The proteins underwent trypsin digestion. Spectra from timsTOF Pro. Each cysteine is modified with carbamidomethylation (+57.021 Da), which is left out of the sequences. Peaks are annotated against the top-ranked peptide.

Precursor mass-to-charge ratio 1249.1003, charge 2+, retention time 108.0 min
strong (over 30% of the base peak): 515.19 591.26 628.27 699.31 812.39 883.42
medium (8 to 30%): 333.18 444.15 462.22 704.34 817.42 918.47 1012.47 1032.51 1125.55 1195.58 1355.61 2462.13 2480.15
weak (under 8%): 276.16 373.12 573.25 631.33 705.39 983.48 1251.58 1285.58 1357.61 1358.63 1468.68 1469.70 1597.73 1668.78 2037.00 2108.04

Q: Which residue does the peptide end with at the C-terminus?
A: Lysine, symbol K.

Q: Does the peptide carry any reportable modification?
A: No modifications to list.

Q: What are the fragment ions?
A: {"276.16": "y2", "333.18": "y3", "462.22": "y4", "591.26": "y5", "704.34": "y6", "817.42": "y7", "918.47": "y8", "1032.51": "y9", "1195.58": "y10", "1355.61": "y11", "1468.68": "y12", "1597.73": "y13", "1668.78": "y14", "983.48": "y17^2", "2037.00": "y18", "2108.04": "y19", "573.25": "y5-18", "373.12": "b3-17", "444.15": "b4-17", "515.19": "b5-17", "628.27": "b6-17", "699.31": "b7-17", "812.39": "b8-17", "883.42": "b9-17", "1012.47": "b10-17", "1125.55": "b11-17", "1285.58": "b12-17"}

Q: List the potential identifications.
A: CTQAALALAELCYNTLLEEGEK
Est. probability: 99%

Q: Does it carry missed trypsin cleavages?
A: No missed sites.

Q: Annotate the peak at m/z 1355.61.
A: m/z 1355.61, ion y11, the last 11 residues (CYNTLLEEGEK), charge 1+.